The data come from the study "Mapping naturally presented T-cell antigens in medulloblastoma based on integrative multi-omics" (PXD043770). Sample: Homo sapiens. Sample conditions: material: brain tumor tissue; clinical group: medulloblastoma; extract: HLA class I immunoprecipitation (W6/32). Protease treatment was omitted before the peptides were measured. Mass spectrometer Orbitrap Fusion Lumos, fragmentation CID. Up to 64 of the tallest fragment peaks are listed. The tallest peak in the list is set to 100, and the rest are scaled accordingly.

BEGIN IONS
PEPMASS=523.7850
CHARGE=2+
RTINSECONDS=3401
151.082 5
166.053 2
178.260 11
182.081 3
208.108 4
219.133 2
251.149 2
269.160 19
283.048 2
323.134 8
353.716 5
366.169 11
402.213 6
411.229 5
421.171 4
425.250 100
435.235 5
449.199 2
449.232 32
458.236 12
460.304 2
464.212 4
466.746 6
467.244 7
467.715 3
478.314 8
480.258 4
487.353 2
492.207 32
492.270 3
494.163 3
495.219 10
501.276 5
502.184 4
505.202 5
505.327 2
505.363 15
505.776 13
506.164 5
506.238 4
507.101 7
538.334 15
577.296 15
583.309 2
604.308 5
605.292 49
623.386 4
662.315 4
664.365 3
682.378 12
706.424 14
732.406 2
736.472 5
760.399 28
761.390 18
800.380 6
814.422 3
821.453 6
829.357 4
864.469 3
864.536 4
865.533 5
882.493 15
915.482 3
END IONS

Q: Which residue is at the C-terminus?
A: Leucine or isoleucine, symbol L/I.

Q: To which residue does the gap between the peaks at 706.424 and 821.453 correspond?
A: Gap of 115.029 observed, consistent with residue mass 115.027 for aspartate (D).

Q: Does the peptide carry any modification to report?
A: Nope.

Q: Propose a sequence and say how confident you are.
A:
1. QPDPAIGVHL 99%

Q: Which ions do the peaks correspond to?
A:
| m/z | ion |
|---|---|
| 269.160 | y2 |
| 425.250 | y4 |
| 538.334 | y5 |
| 706.424 | y7 |
| 353.716 | y7 2+ |
| 821.453 | y8 |
| 411.229 | y8 2+ |
| 458.236 | b9 2+ |
| 251.149 | y2-H2O |
| 208.108 | b2-H2O |
| 323.134 | b3-H2O |
| 421.171 | b4-NH3 |
| 492.207 | b5-NH3 |
| 604.308 | b6-H2O |
| 605.292 | b6-NH3 |
| 662.315 | b7-NH3 |
| 760.399 | b8-H2O |
| 761.390 | b8-NH3 |
| 449.232 | b9-H2O 2+ |

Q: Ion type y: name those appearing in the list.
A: y2, y4, y5, y7 and y8.